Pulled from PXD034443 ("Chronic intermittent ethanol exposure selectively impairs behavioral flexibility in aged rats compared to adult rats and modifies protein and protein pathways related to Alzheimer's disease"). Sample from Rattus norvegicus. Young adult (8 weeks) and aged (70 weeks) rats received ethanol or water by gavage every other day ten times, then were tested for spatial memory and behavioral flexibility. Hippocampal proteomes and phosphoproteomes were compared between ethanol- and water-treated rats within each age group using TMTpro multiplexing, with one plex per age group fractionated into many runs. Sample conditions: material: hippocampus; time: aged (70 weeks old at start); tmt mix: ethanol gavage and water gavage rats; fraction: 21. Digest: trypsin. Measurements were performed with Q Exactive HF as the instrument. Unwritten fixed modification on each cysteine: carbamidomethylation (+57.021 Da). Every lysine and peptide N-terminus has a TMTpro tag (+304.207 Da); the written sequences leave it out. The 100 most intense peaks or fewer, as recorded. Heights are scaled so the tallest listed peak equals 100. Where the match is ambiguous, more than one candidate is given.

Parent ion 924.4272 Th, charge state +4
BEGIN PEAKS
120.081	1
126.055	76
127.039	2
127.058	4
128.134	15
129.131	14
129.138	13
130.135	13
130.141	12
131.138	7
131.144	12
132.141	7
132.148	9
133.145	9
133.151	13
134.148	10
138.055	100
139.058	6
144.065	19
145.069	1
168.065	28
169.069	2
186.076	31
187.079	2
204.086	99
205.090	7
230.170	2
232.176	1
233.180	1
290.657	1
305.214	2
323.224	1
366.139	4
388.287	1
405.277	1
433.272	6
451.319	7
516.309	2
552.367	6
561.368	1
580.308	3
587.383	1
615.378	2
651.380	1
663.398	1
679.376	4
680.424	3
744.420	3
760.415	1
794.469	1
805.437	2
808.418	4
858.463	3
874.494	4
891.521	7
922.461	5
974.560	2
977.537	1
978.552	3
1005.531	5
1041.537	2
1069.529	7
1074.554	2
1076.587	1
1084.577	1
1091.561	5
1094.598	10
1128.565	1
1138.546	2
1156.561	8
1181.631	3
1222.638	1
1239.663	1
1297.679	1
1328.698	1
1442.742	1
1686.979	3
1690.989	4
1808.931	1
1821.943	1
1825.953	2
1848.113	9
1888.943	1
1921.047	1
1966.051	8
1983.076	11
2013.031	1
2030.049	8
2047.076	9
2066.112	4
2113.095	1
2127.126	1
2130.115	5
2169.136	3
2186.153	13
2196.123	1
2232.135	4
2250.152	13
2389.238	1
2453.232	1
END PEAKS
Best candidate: QM(ox)VENFSPNQTK carrying about 1648 Da of N-glycan of unsettled composition
Match confidence: very likely, 90%
Runners-up: none found
Fragment ions:
451.319 → y1 +K
552.367 → y2 +T
680.424 → y3 +Q
891.521 → y5 +PN
978.552 → y6 +S
1239.663 → y8 +NF
433.272 → b1 +Q
580.308 → b2 +M(ox)
679.376 → b3 +V
808.418 → b4 +E
922.461 → b5 +N
1069.529 → b6 +F
1156.561 → b7 +S
663.398 → y3-NH3
874.494 → y5-NH3
516.309 → b2-CH4SO
615.378 → b3-CH4SO
744.420 → b4-CH4SO
858.463 → b5-CH4SO
1005.531 → b6-CH4SO
1138.546 → b7-H2O
405.277 → a1
651.380 → a3
1041.537 → a6
1128.565 → a7
138.055 → ox HexNAc fragment
144.065 → ox HexNAc fragment
168.065 → ox HexNAc-2H2O
186.076 → ox HexNAc-H2O
204.086 → ox HexNAc
366.139 → ox HexHexNAc
2047.076 → Y0
2250.152 → Y1
2453.232 → Y2
120.081 → imm. F
305.214 → whole tag
128.134 → tag reporter
129.131 → tag reporter
129.138 → tag reporter
130.135 → tag reporter
130.141 → tag reporter
131.138 → tag reporter
131.144 → tag reporter
132.141 → tag reporter
132.148 → tag reporter
133.145 → tag reporter
133.151 → tag reporter
134.148 → tag reporter
139.058 → ox HexNAc fragment isotope
145.069 → ox HexNAc fragment isotope
169.069 → ox HexNAc-2H2O isotope
187.079 → ox HexNAc-H2O isotope
205.090 → ox HexNAc isotope